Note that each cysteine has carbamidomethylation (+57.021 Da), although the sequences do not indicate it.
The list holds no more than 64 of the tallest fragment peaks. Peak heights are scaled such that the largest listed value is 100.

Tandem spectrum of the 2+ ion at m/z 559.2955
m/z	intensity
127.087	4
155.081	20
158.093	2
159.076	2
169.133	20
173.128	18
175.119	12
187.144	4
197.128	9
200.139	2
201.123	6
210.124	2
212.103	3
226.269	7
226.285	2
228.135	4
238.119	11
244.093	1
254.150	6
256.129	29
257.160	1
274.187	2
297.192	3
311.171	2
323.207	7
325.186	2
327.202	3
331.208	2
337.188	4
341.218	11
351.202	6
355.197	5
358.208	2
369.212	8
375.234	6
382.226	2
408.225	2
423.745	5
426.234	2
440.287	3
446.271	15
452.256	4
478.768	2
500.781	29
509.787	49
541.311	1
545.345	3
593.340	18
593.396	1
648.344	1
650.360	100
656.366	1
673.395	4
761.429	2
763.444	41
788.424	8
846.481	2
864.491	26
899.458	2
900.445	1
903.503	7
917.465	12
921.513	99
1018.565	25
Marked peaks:
158.093  y_1-NH3
173.128  a_2
175.119  y_1
201.123  b_2
358.208  y_3-NH3
375.234  y_3
446.271  y_4
545.345  y_5
656.366  y_6-NH3
673.395  y_6
788.424  y_7
899.458  y_8-H2O
900.445  y_8-NH3
917.465  y_8
Candidates:
1. SLEDQVASIR, good, 90%
PTMs: none
Error: -0.9 ppm
From protein: Phosphatase PP2A regulatory subunit A/Splicing factor 3B subunit 1-like HEAT repeat domain-containing protein (CHLRE_11g477300v5, A0A2K3D8G0)
Location: 443-452
Taxon: Chlamydomonas reinhardtii
Observed mass: 1116.576 Da
Order not shown by the fragments: S1-L2, S8-I9

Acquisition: The study covers Synechocystis sp. PCC 6803 and Chlamydomonas reinhardtii. Conditions of this sample: extract: co-immunoprecipitation eluate, in-gel trypsin digest. Proteolysis was carried out with trypsin. For these spectra the fragmentation method was HCD.